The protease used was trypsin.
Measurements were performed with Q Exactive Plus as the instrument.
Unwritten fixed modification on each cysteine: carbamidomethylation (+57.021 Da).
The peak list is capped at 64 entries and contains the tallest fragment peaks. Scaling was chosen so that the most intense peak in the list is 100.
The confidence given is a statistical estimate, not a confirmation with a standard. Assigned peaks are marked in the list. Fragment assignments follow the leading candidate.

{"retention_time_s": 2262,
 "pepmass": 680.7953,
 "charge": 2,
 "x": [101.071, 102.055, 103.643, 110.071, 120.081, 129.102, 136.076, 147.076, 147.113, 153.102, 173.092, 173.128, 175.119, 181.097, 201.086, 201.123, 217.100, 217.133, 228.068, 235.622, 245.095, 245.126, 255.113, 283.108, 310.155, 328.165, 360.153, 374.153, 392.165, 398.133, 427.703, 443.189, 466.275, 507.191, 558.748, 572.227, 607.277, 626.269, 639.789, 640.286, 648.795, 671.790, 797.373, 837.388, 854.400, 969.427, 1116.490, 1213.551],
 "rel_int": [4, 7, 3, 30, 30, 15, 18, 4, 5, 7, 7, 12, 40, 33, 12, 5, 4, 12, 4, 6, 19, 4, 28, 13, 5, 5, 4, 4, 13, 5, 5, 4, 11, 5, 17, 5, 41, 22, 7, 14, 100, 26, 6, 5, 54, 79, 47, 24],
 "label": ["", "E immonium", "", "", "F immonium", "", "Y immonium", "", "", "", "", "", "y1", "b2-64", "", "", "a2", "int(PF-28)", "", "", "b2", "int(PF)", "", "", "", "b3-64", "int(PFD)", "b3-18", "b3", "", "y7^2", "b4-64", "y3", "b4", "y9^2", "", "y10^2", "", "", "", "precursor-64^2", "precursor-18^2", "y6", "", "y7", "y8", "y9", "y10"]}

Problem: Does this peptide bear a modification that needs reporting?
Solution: Yes. Modification list: oxidation on M1.

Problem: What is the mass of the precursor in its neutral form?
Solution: A neutral mass of 1359.576 Da follows from (m/z − 1.00728) × 2.

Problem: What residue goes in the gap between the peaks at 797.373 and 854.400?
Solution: A difference of 57.027 is observed; it matches glycine (G), residue mass 57.021.

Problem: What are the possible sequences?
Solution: M(ox)PFDGDSEYKR [very high, 99%]